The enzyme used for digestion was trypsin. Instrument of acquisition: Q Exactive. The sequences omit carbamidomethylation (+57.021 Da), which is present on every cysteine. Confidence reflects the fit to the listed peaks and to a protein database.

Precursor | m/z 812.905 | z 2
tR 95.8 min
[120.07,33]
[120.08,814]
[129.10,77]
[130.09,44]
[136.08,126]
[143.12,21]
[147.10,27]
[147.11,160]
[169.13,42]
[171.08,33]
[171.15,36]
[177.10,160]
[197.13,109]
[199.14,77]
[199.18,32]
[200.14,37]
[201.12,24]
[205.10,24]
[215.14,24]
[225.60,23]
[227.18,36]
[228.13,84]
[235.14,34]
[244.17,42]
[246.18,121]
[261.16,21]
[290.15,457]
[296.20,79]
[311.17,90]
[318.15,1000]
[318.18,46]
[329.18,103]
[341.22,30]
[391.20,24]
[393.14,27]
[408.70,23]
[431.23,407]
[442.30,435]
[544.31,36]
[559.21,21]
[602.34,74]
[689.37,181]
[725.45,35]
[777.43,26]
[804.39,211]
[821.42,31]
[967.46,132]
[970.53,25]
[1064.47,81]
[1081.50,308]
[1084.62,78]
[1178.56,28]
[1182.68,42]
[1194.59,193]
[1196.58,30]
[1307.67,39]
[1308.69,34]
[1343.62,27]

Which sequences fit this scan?
#1 [+42.0106]-AGFLLNYDSCPVVK: 0.99

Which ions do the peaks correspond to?
147.11 = y1, 246.18 = y2, 442.30 = y4, 602.34 = y5, 689.37 = y6, 804.39 = y7, 967.46 = y8, 1081.50 = y9, 1194.59 = y10, 1307.67 = y11, 171.08 = b2, 318.15 = b3, 431.23 = b4, 544.31 = b5, 821.42 = b7, 129.10 = y1-H2O, 130.09 = y1-NH3, 1064.47 = y9-NH3, 290.15 = a3, 169.13 = int PV-CO, 171.15 = int VV-CO, 177.10 = int GF-CO, 197.13 = int PV, 199.14 = int VV, 199.18 = int LL-CO, 200.14 = int LN-CO, 205.10 = int GF, 227.18 = int LL, 228.13 = int LN, 261.16 = int FL, 296.20 = int PVV, 341.22 = int LLN, 393.14 = int NYD, 120.08 = F immonium, 136.08 = Y immonium

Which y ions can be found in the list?
y1, y2, y4, y5, y6, y7, y8, y9, y10 and y11.

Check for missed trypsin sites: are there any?
No missed cleavages.

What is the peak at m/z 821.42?
The peak at m/z 821.42 is b7: the first 7 residues (AGFLLNY), charge 1+.

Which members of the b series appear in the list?
b2, b3, b4, b5 and b7.